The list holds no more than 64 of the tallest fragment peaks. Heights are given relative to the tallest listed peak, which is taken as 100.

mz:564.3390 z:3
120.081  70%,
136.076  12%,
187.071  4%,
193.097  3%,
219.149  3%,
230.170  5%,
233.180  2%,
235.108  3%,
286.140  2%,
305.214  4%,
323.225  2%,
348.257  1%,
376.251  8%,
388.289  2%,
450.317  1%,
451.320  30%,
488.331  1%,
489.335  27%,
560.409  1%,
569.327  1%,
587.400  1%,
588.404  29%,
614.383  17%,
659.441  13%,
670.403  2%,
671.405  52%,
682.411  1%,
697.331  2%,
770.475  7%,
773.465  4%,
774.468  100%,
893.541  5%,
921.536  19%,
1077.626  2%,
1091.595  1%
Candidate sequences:
* [+304.2071]-ALVADFVGYK[+304.2071] (confidence 99%)
Molecular formula: C68[13C]14H129N13[15N]4O20; Share of listed intensity explained: 92%; Cleavages seen: 9 of 9; Organism: Rattus norvegicus; Precursor neutral mass: 1689.995 Da; Stretches of unproven order: none
Peaks accounted for:
b5 774.468
imm. F 120.081
y3 671.405
y1 451.320
b3 588.404
b2 489.335
b6 921.536
y2 614.383
b4 659.441
imm. Y 136.076
b1 376.251
y4 770.475
a6 893.541
whole tag 305.214
internal-AD 187.071
internal-VAD 286.140
b8 1077.626
a3 560.409
a1 348.257

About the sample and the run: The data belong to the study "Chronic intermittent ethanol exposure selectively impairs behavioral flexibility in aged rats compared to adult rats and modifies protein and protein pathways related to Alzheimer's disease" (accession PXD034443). Taxon: Rattus norvegicus. Conditions of this sample: material: hippocampus; time: young adult (8 weeks old at start); tmt mix: ethanol gavage and water gavage rats; fraction: 14. Enzymatic digestion was performed using trypsin. Instrument used: Q Exactive HF.